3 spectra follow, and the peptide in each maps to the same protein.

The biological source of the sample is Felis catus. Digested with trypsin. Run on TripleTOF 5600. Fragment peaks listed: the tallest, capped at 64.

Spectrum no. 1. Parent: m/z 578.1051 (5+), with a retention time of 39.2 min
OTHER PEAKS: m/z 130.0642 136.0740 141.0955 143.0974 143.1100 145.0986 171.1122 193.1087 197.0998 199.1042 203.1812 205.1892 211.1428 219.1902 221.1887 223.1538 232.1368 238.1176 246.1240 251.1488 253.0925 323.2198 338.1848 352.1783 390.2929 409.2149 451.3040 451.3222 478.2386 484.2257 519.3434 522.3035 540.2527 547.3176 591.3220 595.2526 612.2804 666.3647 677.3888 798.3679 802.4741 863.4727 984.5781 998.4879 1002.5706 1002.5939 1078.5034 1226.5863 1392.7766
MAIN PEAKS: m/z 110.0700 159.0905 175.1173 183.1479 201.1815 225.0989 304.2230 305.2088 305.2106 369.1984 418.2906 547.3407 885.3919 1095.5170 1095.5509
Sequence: (+304.21)-LEPTGISHLGTLHMPLSWQDHGR, probability 99%
Fragment ions: 175.1173 = y(1), 232.1368 = y(2), 369.1984 = y(3), 484.2257 = y(4), 612.2804 = y(5), 798.3679 = y(6), 885.3919 = y(7), 998.4879 = y(8), 1095.5170 = y(9), 1226.5863 = y(10), 418.2906 = b(1), 547.3407 = b(2), 802.4741 = b(5), 1002.5706 = b(7), 352.1783 = y(3)-NH3, 595.2526 = y(5)-NH3, 1078.5034 = y(9)-NH3, 984.5781 = b(7)-H2O, 1392.7766 = b(11)-H2O, 519.3434 = a(2), 171.1122 = GI internal, 183.1479 = PL-CO internal, 211.1428 = PL internal, 223.1538 = HL-CO internal, 225.0989 = SH internal, 251.1488 = HL internal, 253.0925 = DH internal, 409.2149 = HLGT internal, 110.0700 = immonium H, 159.0905 = immonium W, 305.2106 = intact tag

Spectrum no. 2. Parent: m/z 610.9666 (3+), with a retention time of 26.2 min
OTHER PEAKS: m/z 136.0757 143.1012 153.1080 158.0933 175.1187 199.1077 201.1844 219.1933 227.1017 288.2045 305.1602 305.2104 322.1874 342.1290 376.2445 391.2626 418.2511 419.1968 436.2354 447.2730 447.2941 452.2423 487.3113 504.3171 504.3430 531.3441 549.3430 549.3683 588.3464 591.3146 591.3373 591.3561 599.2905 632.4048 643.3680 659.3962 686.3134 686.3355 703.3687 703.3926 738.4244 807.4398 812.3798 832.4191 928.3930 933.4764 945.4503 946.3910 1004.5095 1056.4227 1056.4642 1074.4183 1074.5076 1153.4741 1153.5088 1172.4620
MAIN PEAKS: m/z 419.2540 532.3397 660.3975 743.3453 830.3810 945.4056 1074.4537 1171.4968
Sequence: (+304.21)-NLQPEDSGSYNFR, probability 99%
Fragment ions: 175.1187 = y(1), 322.1874 = y(2), 436.2354 = y(3), 599.2905 = y(4), 686.3355 = y(5), 743.3453 = y(6), 830.3810 = y(7), 945.4056 = y(8), 1074.4537 = y(9), 1171.4968 = y(10), 419.2540 = b(1), 532.3397 = b(2), 660.3975 = b(3), 158.0933 = y(1)-NH3, 305.1602 = y(2)-NH3, 419.1968 = y(3)-NH3, 812.3798 = y(7)-H2O, 928.3930 = y(8)-NH3, 1056.4227 = y(9)-H2O, 1153.4741 = y(10)-H2O, 643.3680 = b(3)-NH3, 391.2626 = a(1), 504.3430 = a(2), 632.4048 = a(3), 199.1077 = PE-CO internal, 227.1017 = PE internal, 342.1290 = PED internal, 136.0757 = immonium Y, 305.2104 = intact tag

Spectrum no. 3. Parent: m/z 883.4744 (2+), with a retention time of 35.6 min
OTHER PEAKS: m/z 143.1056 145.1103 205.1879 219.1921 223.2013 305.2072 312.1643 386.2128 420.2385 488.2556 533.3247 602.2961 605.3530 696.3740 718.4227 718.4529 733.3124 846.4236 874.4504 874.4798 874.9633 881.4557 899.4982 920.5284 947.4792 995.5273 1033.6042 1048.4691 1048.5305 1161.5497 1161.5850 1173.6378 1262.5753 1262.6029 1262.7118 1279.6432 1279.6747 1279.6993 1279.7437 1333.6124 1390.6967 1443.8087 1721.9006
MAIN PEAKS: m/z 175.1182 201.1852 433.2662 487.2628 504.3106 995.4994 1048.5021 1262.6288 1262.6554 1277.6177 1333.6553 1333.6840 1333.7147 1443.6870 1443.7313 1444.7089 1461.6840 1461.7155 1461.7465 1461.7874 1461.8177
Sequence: (+304.21)-QATLTTLMDTGPGR, probability 99%
Fragment ions: 175.1182 = y(1), 386.2128 = y(4), 487.2628 = y(5), 602.2961 = y(6), 846.4236 = y(8), 947.4792 = y(9), 1048.5021 = y(10), 1161.5850 = y(11), 1262.6288 = y(12), 1333.6840 = y(13), 433.2662 = b(1), 504.3106 = b(2), 605.3530 = b(3), 718.4529 = b(4), 920.5284 = b(6), 1033.6042 = b(7), 1279.6747 = b(9), 312.1643 = y(3)-NH3, 1262.6554 = b(9)-NH3, 874.4798 = p-H2O 2+, 874.9633 = p-NH3 2+

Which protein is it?
Sialic acid binding Ig like lectin 1 (SIGLEC1, A0ABI7YHE5).